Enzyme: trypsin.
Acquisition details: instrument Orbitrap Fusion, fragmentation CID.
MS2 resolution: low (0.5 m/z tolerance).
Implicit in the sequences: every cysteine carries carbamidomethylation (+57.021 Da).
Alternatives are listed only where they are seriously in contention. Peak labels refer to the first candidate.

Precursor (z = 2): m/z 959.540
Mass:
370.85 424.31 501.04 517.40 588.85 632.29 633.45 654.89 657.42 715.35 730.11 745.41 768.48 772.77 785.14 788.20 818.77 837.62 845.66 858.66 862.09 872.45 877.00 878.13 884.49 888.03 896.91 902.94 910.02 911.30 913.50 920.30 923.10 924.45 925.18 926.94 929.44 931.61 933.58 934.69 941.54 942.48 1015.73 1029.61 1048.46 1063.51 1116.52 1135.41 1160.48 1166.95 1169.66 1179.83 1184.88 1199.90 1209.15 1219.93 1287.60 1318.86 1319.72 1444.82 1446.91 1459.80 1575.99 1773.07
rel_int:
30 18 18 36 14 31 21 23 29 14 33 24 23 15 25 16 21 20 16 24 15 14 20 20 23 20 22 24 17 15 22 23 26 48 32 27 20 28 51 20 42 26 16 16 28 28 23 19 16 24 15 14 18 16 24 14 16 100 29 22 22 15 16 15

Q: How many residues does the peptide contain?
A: Length: 17 residues.

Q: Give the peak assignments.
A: y5 (517.40); y6 (632.29); y7 (745.41); y8 (858.66); y12 (1318.86); y13 (1446.91); y14^2 (788.20); y16^2 (910.02); b6 (657.42); b8 (913.50); b7-NH3 (768.48); y12 isotope (1319.72)

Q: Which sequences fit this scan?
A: VMLQKGQQFILDAALDK
Probability: 99%
Next best: none in contention

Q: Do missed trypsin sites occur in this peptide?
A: Yes; the enzyme missed 1, after K5.

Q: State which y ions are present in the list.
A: y5, y6, y7, y8, y12, y13, y14 and y16.

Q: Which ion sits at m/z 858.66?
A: The peak at m/z 858.66 belongs to y8, i.e. the last 8 residues (ILDAALDK), charge 1+.